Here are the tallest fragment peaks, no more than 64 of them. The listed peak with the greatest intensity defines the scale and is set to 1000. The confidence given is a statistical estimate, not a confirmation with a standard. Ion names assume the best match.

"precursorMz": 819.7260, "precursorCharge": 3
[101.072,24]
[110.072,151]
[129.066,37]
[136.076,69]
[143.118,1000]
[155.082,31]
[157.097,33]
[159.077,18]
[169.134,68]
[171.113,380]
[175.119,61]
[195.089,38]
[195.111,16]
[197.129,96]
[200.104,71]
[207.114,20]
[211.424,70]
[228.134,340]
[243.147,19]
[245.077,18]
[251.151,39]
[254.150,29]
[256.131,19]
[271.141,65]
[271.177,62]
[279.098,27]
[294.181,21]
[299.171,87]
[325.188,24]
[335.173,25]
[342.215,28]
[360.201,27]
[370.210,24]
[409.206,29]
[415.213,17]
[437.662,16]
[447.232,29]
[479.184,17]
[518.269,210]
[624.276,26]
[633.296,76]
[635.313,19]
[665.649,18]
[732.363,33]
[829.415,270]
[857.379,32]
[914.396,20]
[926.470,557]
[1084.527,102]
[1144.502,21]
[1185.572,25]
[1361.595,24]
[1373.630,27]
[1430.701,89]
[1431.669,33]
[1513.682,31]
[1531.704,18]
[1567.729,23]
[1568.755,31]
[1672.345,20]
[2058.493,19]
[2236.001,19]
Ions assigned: 175.119 is y1 +R | 360.201 is y3 +GQ | 447.232 is y4 +S | 518.269 is y5 +A | 633.296 is y6 +D | 732.363 is y7 +V | 829.415 is y8 +P | 415.213 is y8++ | 926.470 is y9 +P | 1430.701 is y15 | 171.113 is b2 +AV | 228.134 is b3 +G | 299.171 is b4 +A | 370.210 is b5 +A | 1373.630 is b14 | 1531.704 is b16 +GT | 635.313 is y13-NH3++ | 1513.682 is b16-H2O | 143.118 is a2 | 271.177 is a4 | 342.215 is a5 | 129.066 is int. GA | 157.097 is int. VG | 159.077 is int. TG | 169.134 is int. PV-CO | 195.089 is int. HG | 195.111 is int. PP | 197.129 is int. PV | 200.104 is int. GAA | 245.077 is int. DE | 251.151 is int. IH | 256.131 is int. GTP | 279.098 is int. YD | 294.181 is int. PPV | 409.206 is int. PPVD | 101.072 is Imm-Q | 110.072 is Imm-H | 136.076 is Imm-Y
Ranking:
- AVGAAYDEIHGSTTGTPPVDASGQR, probability 0.99
Modifications: none
Precursor mass error: -0.3 ppm
Bond coverage: 14 of 24
Protein: Porin (H16_A3402, Q0K6A1)
Protein positions: 222-246
Species: Cupriavidus necator
Residues the ladder does not order: A1-V2, Y6-H10, G11-T14, G15-T16, G23-Q24

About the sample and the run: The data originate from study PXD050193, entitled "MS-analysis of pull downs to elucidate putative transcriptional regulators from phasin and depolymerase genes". Species of origin: Cupriavidus necator H16. Conditions of this sample: strain: Re2058/pCB113 (derived from H16); material: promoter pull-down eluate from crude protein extract; medium: mineral salts medium with canola oil and urea; treatment: promoter DNA pull-down. Proteolytic enzyme: trypsin. The spectra were recorded on Q Exactive HF. Processing: isotope clusters collapsed and converted to charge 1; other peaks left as measured.